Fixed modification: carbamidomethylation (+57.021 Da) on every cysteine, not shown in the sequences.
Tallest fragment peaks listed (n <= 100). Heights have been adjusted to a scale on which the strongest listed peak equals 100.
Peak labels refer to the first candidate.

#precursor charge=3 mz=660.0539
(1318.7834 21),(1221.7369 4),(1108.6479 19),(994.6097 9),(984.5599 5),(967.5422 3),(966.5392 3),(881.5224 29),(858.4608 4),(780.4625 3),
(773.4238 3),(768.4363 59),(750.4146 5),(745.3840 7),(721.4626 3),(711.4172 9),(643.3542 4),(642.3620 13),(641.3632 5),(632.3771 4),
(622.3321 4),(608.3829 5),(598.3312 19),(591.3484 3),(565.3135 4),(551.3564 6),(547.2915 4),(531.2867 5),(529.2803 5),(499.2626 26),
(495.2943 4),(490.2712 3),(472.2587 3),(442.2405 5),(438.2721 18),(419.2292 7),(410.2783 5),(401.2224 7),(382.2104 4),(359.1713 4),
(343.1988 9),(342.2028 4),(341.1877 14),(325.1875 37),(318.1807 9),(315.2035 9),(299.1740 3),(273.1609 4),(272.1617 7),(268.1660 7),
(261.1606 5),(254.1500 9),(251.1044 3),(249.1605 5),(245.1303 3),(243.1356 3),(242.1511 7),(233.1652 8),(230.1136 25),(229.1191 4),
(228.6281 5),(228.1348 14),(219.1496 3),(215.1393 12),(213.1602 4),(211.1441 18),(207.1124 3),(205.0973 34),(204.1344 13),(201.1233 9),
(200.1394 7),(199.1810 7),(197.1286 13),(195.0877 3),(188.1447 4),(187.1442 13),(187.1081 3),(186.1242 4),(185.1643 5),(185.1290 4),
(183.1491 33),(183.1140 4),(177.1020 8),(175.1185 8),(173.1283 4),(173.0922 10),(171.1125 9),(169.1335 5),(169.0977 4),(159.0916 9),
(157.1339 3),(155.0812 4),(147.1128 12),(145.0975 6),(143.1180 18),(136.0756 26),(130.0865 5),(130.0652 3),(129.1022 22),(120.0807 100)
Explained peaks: F immonium at 120.0807 | y1-H2O at 129.1022 | y1-NH3 at 130.0865 | GL-CO internal at 143.1180 | TA-CO internal at 145.0975 | y1 at 147.1128 | TA-H2O internal at 155.0812 | GL internal at 171.1125 | TA internal at 173.0922 | a2 at 177.1020 | LP-CO internal at 183.1491 | LV-CO internal at 185.1643 | y2-H2O at 186.1242 | y2-NH3 at 187.1081 | LT-CO internal at 187.1442 | HG internal at 195.0877 | LT-H2O internal at 197.1286 | IN-CO internal at 200.1394 | y2 at 204.1344 | b2 at 205.0973 | LP internal at 211.1441 | LV internal at 213.1602 | LT internal at 215.1393 | IN internal at 228.1348 | TAG internal at 230.1136 | AGL internal at 242.1511 | GLT-H2O internal at 254.1500 | GLP internal at 268.1660 | GLT internal at 272.1617 | b3 at 318.1807 | PIN internal at 325.1875 | GLTA internal at 343.1988 | b4-H2O at 401.2224 | b4 at 419.2292 | LPIN internal at 438.2721 | y4 at 442.2405 | b5-H2O at 472.2587 | b5 at 490.2712 | y5 at 499.2626 | b6-H2O at 529.2803 | b6 at 547.2915 | PINLL internal at 551.3564 | y6 at 598.3312 | b7-H2O at 642.3620 | y7 at 711.4172 | y8 at 768.4363 | y16(2+) at 780.4625 | y9 at 881.5224 | b10-H2O at 966.5392 | b10-H2O+i at 967.5422 | b10 at 984.5599 | y10 at 994.6097 | y11 at 1108.6479 | y12 at 1221.7369 | y13 at 1318.7834
Likeliest peptide: FGLTAGLPINLLGLVGTHGK
Probability correct: 0.99
PTMs: none | Intensity explained: 76% | Bonds covered: 17 of 19 | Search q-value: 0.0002 | Measured neutral mass: 1977.140 Da

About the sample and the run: Digestion of the proteins employed trypsin. The peptide ions were fragmented by HCD; the mass spectrometer was Q Exactive HF.